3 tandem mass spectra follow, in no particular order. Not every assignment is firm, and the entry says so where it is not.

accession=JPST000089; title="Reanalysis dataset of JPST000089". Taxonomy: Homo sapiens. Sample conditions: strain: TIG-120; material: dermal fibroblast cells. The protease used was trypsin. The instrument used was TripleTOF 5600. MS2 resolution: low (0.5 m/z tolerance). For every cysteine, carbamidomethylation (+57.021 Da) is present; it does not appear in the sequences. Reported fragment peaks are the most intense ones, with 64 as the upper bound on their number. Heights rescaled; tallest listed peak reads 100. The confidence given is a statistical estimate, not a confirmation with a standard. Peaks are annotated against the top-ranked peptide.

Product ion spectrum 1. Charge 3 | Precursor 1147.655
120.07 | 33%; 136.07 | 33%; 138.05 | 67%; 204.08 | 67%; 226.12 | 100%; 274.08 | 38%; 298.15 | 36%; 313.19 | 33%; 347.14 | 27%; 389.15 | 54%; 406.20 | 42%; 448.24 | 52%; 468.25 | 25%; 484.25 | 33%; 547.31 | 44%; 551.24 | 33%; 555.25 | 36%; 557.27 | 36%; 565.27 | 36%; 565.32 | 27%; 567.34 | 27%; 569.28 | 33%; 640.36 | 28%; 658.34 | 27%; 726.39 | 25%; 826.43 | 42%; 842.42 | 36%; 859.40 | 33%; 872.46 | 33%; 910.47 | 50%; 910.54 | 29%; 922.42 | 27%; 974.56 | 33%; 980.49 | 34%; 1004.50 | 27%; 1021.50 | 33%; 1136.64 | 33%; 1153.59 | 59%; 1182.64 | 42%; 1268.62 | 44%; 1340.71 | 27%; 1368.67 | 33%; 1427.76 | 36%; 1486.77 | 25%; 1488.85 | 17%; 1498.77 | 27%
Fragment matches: no assignments
Proposed peptide: unknown

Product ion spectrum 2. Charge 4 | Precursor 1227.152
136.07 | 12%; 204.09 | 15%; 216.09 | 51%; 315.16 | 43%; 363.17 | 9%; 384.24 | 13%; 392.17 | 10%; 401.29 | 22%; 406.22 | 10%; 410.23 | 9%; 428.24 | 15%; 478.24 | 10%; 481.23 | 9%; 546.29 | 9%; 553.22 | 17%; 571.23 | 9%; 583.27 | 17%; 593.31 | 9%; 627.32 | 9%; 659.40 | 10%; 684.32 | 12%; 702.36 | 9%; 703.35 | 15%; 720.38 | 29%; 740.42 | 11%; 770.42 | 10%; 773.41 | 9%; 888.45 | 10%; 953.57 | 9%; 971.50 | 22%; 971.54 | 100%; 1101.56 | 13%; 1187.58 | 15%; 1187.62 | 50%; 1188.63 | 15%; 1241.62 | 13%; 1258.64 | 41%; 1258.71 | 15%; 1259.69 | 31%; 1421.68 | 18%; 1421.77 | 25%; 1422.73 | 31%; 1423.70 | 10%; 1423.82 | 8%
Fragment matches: no assignments
Proposed peptide: no reliable match

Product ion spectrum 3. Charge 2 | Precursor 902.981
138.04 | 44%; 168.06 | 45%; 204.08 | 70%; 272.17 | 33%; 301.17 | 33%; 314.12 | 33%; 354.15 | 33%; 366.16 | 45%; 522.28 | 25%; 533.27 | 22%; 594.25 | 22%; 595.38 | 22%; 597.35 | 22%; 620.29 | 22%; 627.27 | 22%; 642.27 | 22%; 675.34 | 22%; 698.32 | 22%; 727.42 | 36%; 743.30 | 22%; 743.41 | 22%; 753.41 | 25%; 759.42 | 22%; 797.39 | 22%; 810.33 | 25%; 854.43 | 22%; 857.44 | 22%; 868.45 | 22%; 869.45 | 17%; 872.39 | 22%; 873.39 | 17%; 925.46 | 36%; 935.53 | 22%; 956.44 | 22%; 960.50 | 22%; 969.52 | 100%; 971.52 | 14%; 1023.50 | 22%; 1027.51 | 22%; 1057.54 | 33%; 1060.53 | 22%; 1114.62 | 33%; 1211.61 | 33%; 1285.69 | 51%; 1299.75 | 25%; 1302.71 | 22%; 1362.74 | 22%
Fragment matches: no assignments
Proposed peptide: no peptide assigned